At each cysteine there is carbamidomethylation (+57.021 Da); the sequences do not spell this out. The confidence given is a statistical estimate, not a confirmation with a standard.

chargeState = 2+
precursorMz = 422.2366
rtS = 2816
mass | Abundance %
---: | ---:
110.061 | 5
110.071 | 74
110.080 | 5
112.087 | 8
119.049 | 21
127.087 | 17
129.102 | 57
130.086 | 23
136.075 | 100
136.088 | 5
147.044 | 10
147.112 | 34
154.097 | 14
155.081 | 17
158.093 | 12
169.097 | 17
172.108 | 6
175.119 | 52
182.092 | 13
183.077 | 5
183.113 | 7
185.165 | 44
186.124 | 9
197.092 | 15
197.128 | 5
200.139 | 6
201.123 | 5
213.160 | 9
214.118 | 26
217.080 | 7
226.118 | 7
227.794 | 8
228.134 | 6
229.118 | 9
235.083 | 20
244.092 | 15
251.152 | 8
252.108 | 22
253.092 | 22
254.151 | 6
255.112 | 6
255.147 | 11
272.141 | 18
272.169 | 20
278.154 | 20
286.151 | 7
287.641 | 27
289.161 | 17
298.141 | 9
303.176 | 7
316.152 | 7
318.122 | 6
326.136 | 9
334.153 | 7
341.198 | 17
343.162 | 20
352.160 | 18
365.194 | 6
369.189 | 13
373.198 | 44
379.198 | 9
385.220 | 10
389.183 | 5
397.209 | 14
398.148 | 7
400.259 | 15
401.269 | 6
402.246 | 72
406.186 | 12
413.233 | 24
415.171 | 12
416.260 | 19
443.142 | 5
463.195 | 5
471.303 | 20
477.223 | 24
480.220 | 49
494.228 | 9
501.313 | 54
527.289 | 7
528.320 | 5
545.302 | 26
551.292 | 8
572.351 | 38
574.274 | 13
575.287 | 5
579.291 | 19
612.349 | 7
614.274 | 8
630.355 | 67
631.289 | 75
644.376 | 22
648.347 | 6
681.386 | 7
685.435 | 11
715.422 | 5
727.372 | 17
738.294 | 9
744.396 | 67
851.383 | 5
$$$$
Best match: VNEVLNR - 99%
PTMs: none | Calculated mass: 842.4610 Da | Precursor error: -2.8 ppm | Bond coverage: 6 of 6 | Species: Mus musculus
Peak assignments: immonium R-NH3 at 112.087; y1-NH3 at 158.093; y1 at 175.119; a2 at 186.124; b2-NH3 at 197.092; b2 at 214.118; y2 at 289.161; b3-NH3 at 326.136; b3 at 343.162; y3-NH3 at 385.220; y3 at 402.246; precursor-H2O^2+ at 413.233; y4 at 501.313; y5-H2O at 612.349; y5 at 630.355; y6-NH3 at 727.372; y6 at 744.396

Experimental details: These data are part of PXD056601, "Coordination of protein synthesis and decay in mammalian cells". The sample originates from Mus musculus. The protein sample was treated with trypsin for digestion. The spectra come from Orbitrap Exploris 480, and fragmentation was by HCD.